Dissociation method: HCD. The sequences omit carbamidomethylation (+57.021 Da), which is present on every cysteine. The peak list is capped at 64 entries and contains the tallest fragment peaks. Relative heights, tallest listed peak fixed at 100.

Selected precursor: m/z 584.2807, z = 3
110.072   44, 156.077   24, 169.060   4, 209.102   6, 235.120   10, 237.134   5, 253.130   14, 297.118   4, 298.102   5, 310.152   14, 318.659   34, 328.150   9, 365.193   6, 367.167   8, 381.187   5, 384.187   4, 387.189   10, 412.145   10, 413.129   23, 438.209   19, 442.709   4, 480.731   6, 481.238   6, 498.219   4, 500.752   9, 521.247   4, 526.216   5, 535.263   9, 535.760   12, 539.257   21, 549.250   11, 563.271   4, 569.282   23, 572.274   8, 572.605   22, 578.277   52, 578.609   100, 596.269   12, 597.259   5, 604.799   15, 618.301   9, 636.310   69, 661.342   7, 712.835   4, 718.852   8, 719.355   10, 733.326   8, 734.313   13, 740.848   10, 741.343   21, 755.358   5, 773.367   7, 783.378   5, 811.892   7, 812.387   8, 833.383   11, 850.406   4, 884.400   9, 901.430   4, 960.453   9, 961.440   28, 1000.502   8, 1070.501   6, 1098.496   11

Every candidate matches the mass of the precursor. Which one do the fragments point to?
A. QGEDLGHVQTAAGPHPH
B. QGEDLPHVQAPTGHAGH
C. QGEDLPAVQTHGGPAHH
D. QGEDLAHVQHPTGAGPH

Select D (QGEDLAHVQHPTGAGPH). Number of matched b and y ions: 7 for A, 7 for B, 6 for C and 20 for D.

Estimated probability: 99%
Matched peaks:
| m/z | ion |
|---|---|
| 578.609 | p-NH3³⁺ |
| 636.310 | y7 |
| 578.277 | p-H2O³⁺ |
| 110.072 | immonium H |
| 318.659 | y7²⁺ |
| 961.440 | b9-NH3 |
| 156.077 | y1 |
| 569.282 | y11²⁺ |
| 413.129 | b4-NH3 |
| 539.257 | y6 |
| 741.343 | b15-NH3²⁺ |
| 438.209 | y5 |
| 604.799 | y12²⁺ |
| 253.130 | y2 |
| 310.152 | y3 |
| 734.313 | b7-NH3 |
| 596.269 | b6-H2O |
| 1098.496 | b10-NH3 |
| 833.383 | b8-NH3 |
| 387.189 | y8²⁺ |
| 235.120 | y2-H2O |
| 412.145 | b4-H2O |
| 719.355 | y14²⁺ isotope |
| 740.848 | b15-H2O²⁺ |
| 960.453 | b9-H2O |
| 500.752 | y10²⁺ |
| 884.400 | y9-NH3 |
| 618.301 | y7-H2O |
| 1000.502 | y10 |
| 367.167 | b7-H2O²⁺ |
| 812.387 | y16²⁺ isotope |
| 733.326 | b7-H2O |
| 718.852 | y14²⁺ |
| 661.342 | y13²⁺ |
| 773.367 | y8 |
| 811.892 | y16²⁺ |
| 481.238 | internal-PTGAGP |
| 365.193 | internal-HVQ |
| 480.731 | b9-H2O²⁺ |
| 209.102 | internal-AH |
| 755.358 | y8-H2O |
| 298.102 | b3-NH3 |
| 381.187 | y4 |
| 783.378 | y15²⁺ |
| 526.216 | b5-NH3 |
| 237.134 | internal-HV |
| 850.406 | b8 |
| 384.187 | internal-PTGAG |
| 442.709 | y9-NH3²⁺ |
| 901.430 | y9 |
| 297.118 | b3-H2O |
| 521.247 | y6-H2O |
| 712.835 | b14-NH3²⁺ |
| 169.060 | b2-NH3 |